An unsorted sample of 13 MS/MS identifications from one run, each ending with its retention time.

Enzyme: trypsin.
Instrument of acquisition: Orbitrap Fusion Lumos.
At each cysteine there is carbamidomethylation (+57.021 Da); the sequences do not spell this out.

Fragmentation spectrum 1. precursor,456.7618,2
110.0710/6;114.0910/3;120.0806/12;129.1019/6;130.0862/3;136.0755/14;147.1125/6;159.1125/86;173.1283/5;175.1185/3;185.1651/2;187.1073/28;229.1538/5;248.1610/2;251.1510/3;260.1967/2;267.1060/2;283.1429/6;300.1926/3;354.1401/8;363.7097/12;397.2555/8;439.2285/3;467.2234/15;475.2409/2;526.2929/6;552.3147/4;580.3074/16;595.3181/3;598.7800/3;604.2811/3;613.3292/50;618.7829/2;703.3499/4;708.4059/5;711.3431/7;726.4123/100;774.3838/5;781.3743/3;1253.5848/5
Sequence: SVISEHIK (secure)
Fragment annotation: {"147.1125": "y1", "260.1967": "y2", "397.2555": "y3", "526.2929": "y4", "613.3292": "y5", "726.4123": "y6", "363.7097": "y6++", "187.1073": "b2", "300.1926": "b3", "129.1019": "y1-H2O", "130.0862": "y1-NH3", "595.3181": "y5-H2O", "708.4059": "y6-H2O", "159.1125": "a2", "251.1510": "internal HI", "267.1060": "internal EH", "354.1401": "internal SEH", "467.2234": "internal ISEH", "110.0710": "imm. H"}
Recorded at 4.8 min

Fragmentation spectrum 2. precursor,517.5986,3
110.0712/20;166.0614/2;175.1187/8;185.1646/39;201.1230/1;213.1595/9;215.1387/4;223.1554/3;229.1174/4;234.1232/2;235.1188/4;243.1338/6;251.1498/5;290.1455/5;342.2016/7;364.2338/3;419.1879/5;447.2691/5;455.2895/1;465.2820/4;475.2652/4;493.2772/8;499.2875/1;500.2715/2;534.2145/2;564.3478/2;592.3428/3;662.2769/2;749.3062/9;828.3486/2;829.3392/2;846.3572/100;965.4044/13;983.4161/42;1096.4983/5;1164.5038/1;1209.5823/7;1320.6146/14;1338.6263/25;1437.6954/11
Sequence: LVELIHPSQDEDR (secure)
Fragment annotation: {"175.1187": "y1", "290.1455": "y2", "419.1879": "y3", "534.2145": "y4", "662.2769": "y5", "749.3062": "y6", "846.3572": "y7", "983.4161": "y8", "1096.4983": "y9", "1209.5823": "y10", "1338.6263": "y11", "1437.6954": "y12", "213.1595": "b2", "342.2016": "b3", "455.2895": "b4", "828.3486": "y7-H2O", "829.3392": "y7-NH3", "965.4044": "y8-H2O", "1320.6146": "y11-H2O", "185.1646": "a2", "201.1230": "internal VE-CO", "215.1387": "internal EL-CO", "223.1554": "internal IH-CO", "229.1174": "internal VE", "235.1188": "internal HP", "243.1338": "internal EL", "251.1498": "internal IH", "364.2338": "internal LIH", "493.2772": "internal ELIH", "110.0712": "imm. H"}
Recorded at 7.8 min

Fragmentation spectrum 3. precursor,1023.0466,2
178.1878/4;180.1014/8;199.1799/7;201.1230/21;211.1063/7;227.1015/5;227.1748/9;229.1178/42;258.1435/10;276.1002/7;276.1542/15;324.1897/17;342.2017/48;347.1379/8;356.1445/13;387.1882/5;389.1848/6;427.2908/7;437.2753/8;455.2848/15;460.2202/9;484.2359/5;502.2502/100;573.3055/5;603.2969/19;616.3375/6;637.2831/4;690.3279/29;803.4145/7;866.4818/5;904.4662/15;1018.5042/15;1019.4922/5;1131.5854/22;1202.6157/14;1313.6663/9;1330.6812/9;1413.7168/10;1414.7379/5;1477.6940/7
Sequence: EVLLLM[+15.9949]QALNTLSTPEEK (secure)
Fragment annotation: {"276.1542": "y2", "502.2502": "y4", "603.2969": "y5", "690.3279": "y6", "803.4145": "y7", "904.4662": "y8", "1018.5042": "y9", "1131.5854": "y10", "1202.6157": "y11", "1330.6812": "y12", "229.1178": "b2", "342.2017": "b3", "455.2848": "b4", "258.1435": "y2-H2O", "387.1882": "y3-H2O", "484.2359": "y4-H2O", "1313.6663": "y12-NH3", "1413.7168": "y13-CH4SO", "211.1063": "b2-H2O", "324.1897": "b3-H2O", "437.2753": "b4-H2O", "201.1230": "a2", "427.2908": "a4", "199.1799": "internal LL-CO", "227.1015": "internal PE", "227.1748": "internal LL", "276.1002": "internal M[+15.9949]Q", "347.1379": "internal M[+15.9949]QA", "356.1445": "internal PEE", "389.1848": "internal LM[+15.9949]Q", "460.2202": "internal LM[+15.9949]QA"}
Recorded at 15.8 min

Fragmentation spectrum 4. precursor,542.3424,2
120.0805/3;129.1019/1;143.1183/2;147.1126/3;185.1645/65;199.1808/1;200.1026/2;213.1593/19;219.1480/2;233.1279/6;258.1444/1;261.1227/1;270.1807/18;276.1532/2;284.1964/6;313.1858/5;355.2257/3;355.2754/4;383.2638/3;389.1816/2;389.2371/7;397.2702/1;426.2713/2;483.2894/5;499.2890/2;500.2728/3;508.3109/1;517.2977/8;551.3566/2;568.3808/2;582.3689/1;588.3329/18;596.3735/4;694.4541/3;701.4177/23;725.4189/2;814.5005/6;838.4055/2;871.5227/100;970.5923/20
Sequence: IVGLLAQLEK (secure)
Fragment annotation: {"147.1126": "y1", "276.1532": "y2", "389.2371": "y3", "517.2977": "y4", "588.3329": "y5", "701.4177": "y6", "814.5005": "y7", "871.5227": "y8", "970.5923": "y9", "213.1593": "b2", "270.1807": "b3", "383.2638": "b4", "129.1019": "y1-H2O", "258.1444": "y2-H2O", "499.2890": "y4-H2O", "500.2728": "y4-NH3", "185.1645": "a2", "200.1026": "internal AQ", "284.1964": "internal GLL", "313.1858": "internal LAQ", "426.2713": "internal LLAQ"}
Recorded at 12.5 min

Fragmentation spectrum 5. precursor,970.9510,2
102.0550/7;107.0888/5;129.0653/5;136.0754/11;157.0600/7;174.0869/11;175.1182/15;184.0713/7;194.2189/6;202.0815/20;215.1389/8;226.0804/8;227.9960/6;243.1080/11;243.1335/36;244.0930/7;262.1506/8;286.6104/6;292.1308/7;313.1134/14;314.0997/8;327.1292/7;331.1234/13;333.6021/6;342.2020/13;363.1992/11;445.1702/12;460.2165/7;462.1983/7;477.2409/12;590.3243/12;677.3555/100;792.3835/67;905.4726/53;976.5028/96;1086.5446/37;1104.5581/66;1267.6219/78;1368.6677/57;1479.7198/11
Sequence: NSENQTYQALDSLNTSR (secure)
Fragment annotation: {"175.1182": "y1", "262.1506": "y2", "363.1992": "y3", "477.2409": "y4", "590.3243": "y5", "677.3555": "y6", "792.3835": "y7", "905.4726": "y8", "976.5028": "y9", "1104.5581": "y10", "1267.6219": "y11", "1368.6677": "y12", "202.0815": "b2", "331.1234": "b3", "445.1702": "b4", "460.2165": "y4-NH3", "1086.5446": "y10-H2O", "184.0713": "b2-H2O", "313.1134": "b3-H2O", "314.0997": "b3-NH3", "174.0869": "a2", "226.0804": "internal EN-H2O", "243.1080": "internal NQ", "244.0930": "internal EN", "292.1308": "internal YQ", "102.0550": "imm. E", "136.0754": "imm. Y"}
Recorded at 9.3 min

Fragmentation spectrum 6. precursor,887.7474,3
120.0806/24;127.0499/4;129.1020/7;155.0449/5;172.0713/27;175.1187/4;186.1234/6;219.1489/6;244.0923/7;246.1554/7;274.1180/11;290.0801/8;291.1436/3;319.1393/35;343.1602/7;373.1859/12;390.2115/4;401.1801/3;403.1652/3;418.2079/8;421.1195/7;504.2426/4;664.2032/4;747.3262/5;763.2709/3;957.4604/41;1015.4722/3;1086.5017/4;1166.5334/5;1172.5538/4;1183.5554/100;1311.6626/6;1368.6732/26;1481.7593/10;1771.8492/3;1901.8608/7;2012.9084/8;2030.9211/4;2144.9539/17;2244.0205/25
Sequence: GNFVVDQMCEIGKPEPLNEEEAR (secure)
Fragment annotation: {"175.1187": "y1", "246.1554": "y2", "504.2426": "y4", "747.3262": "y6", "957.4604": "y8", "1086.5017": "y9", "1183.5554": "y10", "1311.6626": "y11", "1368.6732": "y12", "1481.7593": "y13", "1901.8608": "y16", "1015.4722": "y17++", "2144.9539": "y18", "2244.0205": "y19", "172.0713": "b2", "319.1393": "b3", "418.2079": "b4", "1166.5334": "y10-NH3", "2012.9084": "y17-NH3", "155.0449": "b2-NH3", "401.1801": "b4-NH3", "291.1436": "a3", "390.2115": "a4", "186.1234": "internal GK", "244.0923": "internal DQ", "290.0801": "internal CE", "343.1602": "internal VDQ", "403.1652": "internal CEI", "421.1195": "internal MCE", "120.0806": "imm. F"}
Recorded at 11.5 min

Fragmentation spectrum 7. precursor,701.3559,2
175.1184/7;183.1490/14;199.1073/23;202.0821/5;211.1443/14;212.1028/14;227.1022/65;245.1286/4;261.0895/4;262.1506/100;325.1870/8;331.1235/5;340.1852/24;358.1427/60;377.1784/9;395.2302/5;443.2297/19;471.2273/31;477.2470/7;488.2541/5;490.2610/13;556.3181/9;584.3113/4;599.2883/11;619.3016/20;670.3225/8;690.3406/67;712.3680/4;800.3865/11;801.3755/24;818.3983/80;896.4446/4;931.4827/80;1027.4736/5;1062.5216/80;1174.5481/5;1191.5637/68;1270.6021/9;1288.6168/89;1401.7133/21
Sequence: IPEMLQAEIDSR (secure)
Fragment annotation: {"175.1184": "y1", "262.1506": "y2", "377.1784": "y3", "490.2610": "y4", "619.3016": "y5", "690.3406": "y6", "818.3983": "y7", "931.4827": "y8", "1062.5216": "y9", "1191.5637": "y10", "1288.6168": "y11", "211.1443": "b2", "340.1852": "b3", "471.2273": "b4", "584.3113": "b5", "712.3680": "b6", "800.3865": "y7-H2O", "801.3755": "y7-NH3", "1174.5481": "y10-NH3", "1270.6021": "y11-H2O", "183.1490": "a2", "443.2297": "a4", "556.3181": "a5", "199.1073": "internal PE-CO", "227.1022": "internal PE", "261.0895": "internal EM", "358.1427": "internal PEM", "599.2883": "internal PEMLQ", "670.3225": "internal PEMLQA"}
Recorded at 11.2 min

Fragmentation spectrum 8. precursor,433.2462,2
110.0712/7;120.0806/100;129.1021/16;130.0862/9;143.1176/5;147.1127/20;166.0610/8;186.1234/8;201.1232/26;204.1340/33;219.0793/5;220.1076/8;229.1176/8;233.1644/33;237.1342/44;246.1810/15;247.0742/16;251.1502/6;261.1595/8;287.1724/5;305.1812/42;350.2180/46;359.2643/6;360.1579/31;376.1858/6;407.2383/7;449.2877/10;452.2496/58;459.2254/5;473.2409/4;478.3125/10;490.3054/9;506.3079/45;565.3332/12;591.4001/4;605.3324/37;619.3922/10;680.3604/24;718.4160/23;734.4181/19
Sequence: FLDMLVK (secure)
Fragment annotation: {"147.1127": "y1", "246.1810": "y2", "359.2643": "y3", "490.3054": "y4", "605.3324": "y5", "718.4160": "y6", "261.1595": "b2", "376.1858": "b3", "129.1021": "y1-H2O", "130.0862": "y1-NH3", "233.1644": "a2", "360.1579": "internal LDM", "459.2254": "internal DMLV", "473.2409": "internal LDML", "120.0806": "imm. F"}
Recorded at 12.3 min

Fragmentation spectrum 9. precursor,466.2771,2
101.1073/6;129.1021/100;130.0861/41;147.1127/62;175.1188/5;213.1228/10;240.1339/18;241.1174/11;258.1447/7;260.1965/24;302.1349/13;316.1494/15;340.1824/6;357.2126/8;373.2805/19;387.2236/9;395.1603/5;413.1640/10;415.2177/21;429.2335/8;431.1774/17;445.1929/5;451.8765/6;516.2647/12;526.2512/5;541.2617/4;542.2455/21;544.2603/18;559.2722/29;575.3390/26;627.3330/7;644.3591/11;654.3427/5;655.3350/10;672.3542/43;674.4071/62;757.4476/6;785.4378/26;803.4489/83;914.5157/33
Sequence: KEVSDLIK (secure)
Fragment annotation: {"147.1127": "y1", "260.1965": "y2", "373.2805": "y3", "575.3390": "y5", "674.4071": "y6", "803.4489": "y7", "258.1447": "b2", "357.2126": "b3", "559.2722": "b5", "672.3542": "b6", "785.4378": "b7", "129.1021": "y1-H2O", "130.0861": "y1-NH3", "240.1339": "b2-H2O", "241.1174": "b2-NH3", "340.1824": "b3-NH3", "541.2617": "b5-H2O", "542.2455": "b5-NH3", "654.3427": "b6-H2O", "655.3350": "b6-NH3", "101.1073": "a1", "644.3591": "a6", "757.4476": "a7", "302.1349": "internal VSD", "316.1494": "internal EVS", "415.2177": "internal VSDL", "429.2335": "internal SDLI", "431.1774": "internal EVSD"}
Recorded at 5.4 min

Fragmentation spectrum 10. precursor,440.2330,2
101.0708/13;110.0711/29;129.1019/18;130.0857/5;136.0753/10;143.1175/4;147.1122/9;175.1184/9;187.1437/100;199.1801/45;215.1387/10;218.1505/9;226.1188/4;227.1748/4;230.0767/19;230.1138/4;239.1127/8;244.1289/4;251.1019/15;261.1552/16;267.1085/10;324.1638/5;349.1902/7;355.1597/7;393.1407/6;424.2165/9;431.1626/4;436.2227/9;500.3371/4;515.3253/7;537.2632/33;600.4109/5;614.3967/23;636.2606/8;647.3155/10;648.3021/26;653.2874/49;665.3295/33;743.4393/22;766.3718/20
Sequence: TLQTSMAK (secure)
Fragment annotation: {"147.1122": "y1", "218.1505": "y2", "349.1902": "y3", "436.2227": "y4", "537.2632": "y5", "665.3295": "y6", "215.1387": "b2", "129.1019": "y1-H2O", "130.0857": "y1-NH3", "647.3155": "y6-H2O", "648.3021": "y6-NH3", "324.1638": "y6-H2O++", "187.1437": "a2", "230.1138": "internal QT", "101.0708": "imm. Q"}
Recorded at 4.3 min

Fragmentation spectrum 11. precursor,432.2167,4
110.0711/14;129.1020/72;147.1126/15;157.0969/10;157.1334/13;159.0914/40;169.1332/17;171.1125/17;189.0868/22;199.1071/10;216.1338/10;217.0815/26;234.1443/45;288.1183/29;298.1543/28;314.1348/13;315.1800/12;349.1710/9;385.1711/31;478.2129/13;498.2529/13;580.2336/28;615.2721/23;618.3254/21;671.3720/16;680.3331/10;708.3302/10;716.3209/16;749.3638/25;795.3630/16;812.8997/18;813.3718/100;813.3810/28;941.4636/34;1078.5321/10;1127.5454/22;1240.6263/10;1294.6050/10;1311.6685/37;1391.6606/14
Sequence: TPSEALWKPTHEDSK (secure)
Fragment annotation: {"147.1126": "y1", "234.1443": "y2", "349.1710": "y3", "478.2129": "y4", "615.2721": "y5", "716.3209": "y6", "813.3718": "y7", "941.4636": "y8", "1127.5454": "y9", "1240.6263": "y10", "1311.6685": "y11", "812.8997": "y14++", "199.1071": "b2", "129.1020": "y1-H2O", "216.1338": "y2-H2O", "795.3630": "y7-H2O", "680.3331": "b12-H2O++", "171.1125": "a2", "189.0868": "internal SE-CO", "217.0815": "internal SE", "288.1183": "internal SEA", "314.1348": "internal PSE", "315.1800": "internal WK", "385.1711": "internal PSEA", "498.2529": "internal PSEAL", "580.2336": "internal PTHED", "110.0711": "imm. H", "159.0914": "imm. W"}
Recorded at 5.5 min

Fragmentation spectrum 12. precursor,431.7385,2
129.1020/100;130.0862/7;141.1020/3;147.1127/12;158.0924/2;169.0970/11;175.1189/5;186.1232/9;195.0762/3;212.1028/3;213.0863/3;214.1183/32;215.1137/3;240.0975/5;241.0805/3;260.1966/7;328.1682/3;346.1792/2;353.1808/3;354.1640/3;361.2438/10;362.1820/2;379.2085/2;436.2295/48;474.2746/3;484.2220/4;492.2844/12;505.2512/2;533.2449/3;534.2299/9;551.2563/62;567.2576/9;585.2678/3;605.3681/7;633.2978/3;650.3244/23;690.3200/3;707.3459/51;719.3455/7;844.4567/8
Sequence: QEIMTLK (secure)
Fragment annotation: {"147.1127": "y1", "260.1966": "y2", "361.2438": "y3", "492.2844": "y4", "605.3681": "y5", "129.1020": "y1-H2O", "130.0862": "y1-NH3", "474.2746": "y4-H2O", "240.0975": "b2-H2O", "241.0805": "b2-NH3", "353.1808": "b3-H2O", "354.1640": "b3-NH3", "484.2220": "b4-H2O", "585.2678": "b5-H2O"}
Recorded at 7.1 min

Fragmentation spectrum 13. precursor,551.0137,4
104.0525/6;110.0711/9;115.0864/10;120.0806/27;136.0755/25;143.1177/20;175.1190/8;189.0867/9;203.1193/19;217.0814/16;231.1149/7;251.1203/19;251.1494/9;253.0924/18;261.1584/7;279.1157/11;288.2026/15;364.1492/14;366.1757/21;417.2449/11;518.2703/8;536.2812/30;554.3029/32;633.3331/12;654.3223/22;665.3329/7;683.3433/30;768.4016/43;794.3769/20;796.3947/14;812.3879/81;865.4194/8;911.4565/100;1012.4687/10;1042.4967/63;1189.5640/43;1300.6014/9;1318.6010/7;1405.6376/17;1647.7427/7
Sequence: GIIHDPYSEFMVEEHELR (secure)
Fragment annotation: {"175.1190": "y1", "288.2026": "y2", "417.2449": "y3", "554.3029": "y4", "683.3433": "y5", "812.3879": "y6", "911.4565": "y7", "1042.4967": "y8", "1189.5640": "y9", "1318.6010": "y10", "1405.6376": "y11", "536.2812": "b5", "633.3331": "b6", "796.3947": "b7", "1012.4687": "b9", "1647.7427": "b14", "665.3329": "y5-H2O", "794.3769": "y6-H2O", "1300.6014": "y10-H2O", "518.2703": "b5-H2O", "865.4194": "b8-H2O", "143.1177": "a2", "768.4016": "a7", "189.0867": "internal SE-CO", "203.1193": "internal MV-CO", "217.0814": "internal SE", "231.1149": "internal MV", "251.1203": "internal FM-CO", "251.1494": "internal IH", "253.0924": "internal HD", "279.1157": "internal FM", "364.1492": "internal SEF", "366.1757": "internal IHD", "104.0525": "imm. M", "110.0711": "imm. H", "120.0806": "imm. F", "136.0755": "imm. Y"}
Recorded at 11.2 min